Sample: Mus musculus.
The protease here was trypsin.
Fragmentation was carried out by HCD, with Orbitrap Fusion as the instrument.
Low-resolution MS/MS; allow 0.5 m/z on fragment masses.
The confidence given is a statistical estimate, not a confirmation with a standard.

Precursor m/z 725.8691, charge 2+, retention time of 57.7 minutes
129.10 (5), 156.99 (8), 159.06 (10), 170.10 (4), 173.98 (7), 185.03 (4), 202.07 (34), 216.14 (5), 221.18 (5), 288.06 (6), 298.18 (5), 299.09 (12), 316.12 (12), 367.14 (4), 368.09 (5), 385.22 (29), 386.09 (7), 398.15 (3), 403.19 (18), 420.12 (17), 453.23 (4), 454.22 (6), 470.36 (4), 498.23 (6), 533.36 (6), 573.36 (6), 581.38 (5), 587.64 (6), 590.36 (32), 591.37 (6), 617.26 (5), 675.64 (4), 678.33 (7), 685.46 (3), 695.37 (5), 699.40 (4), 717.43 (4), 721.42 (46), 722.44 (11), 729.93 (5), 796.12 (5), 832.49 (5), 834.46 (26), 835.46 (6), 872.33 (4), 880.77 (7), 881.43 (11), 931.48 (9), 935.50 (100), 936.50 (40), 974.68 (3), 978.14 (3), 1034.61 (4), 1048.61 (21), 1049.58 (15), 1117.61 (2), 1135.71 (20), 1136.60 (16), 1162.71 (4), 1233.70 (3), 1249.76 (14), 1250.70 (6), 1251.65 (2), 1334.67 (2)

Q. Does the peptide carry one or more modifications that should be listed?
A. Nope.

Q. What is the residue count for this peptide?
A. 14 residues in total.

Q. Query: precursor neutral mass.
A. In daltons, 1449.724, from (m/z − 1.00728) × 2.

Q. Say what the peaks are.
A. {"y4": 420.12, "y5": 533.36, "y6": 590.36, "y7": 721.42, "y8": 834.46, "y9": 935.50, "y10": 1048.61, "y11": 1135.71, "y12": 1249.76, "b2": 202.07, "b3": 316.12, "b4": 403.19, "b6": 617.26, "y1-H2O": 156.99, "y6-NH3": 573.36, "y11-H2O": 1117.61, "b2-NH3": 185.03, "b3-H2O": 298.18, "b3-NH3": 299.09, "b4-H2O": 385.22, "b5-H2O": 498.23, "a3": 288.06, "y6+i": 591.37, "y7+i": 722.44, "y8+i": 835.46, "y9+i": 936.50, "y10+i": 1049.58, "y11+i": 1136.60, "y12+i": 1250.70}

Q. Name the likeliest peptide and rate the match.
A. NSNSITIMGLGTSR
How sure: very strong